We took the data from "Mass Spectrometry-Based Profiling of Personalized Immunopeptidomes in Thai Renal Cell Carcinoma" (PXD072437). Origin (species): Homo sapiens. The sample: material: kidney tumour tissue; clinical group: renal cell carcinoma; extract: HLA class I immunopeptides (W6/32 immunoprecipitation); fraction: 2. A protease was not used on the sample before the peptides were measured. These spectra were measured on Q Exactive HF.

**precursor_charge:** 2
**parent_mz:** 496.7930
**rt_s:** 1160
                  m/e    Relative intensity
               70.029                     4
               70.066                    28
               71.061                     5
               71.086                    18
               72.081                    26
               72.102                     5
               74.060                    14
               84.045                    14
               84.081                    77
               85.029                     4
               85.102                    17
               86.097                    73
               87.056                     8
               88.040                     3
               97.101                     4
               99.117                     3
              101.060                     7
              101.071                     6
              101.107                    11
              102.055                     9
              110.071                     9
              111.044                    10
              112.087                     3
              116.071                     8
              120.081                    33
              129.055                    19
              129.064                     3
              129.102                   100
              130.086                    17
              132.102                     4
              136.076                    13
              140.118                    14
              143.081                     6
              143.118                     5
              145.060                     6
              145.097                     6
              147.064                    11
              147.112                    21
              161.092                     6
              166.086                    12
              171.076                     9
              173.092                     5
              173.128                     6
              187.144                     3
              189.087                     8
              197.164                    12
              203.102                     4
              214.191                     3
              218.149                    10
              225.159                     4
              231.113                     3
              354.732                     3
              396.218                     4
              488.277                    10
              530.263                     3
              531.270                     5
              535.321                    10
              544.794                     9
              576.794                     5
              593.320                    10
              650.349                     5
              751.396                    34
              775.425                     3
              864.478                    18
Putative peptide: KITDFGLAK
Probability correct: 99%
Modified residues: none
Chemical formula: C46H77N11O13
Calculated monoisotopic mass: 991.5702 Da
Share of listed intensity explained: 54%
Backbone bonds with an ion: 6 of 8
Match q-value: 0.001
Protein: Epidermal growth factor receptor (EGFR, P00533)
Location: 852-860
Precursor neutral mass: 991.571 Da
Order not shown by the fragments: F5-L7
Fragment ions:
147.112,y1+
218.149,y2+
535.321,y5+
650.349,y6+
751.396,y7+
864.478,y8+
775.425,b7+
129.102,y1-H2O+
130.086,y1-NH3+
225.159,b2-NH3+
101.107,a1+
214.191,a2+
488.277,parent-NH3++
74.060,Imm-T
84.081,Imm-K-NH3
86.097,Imm-L/I
88.040,Imm-D
120.081,Imm-F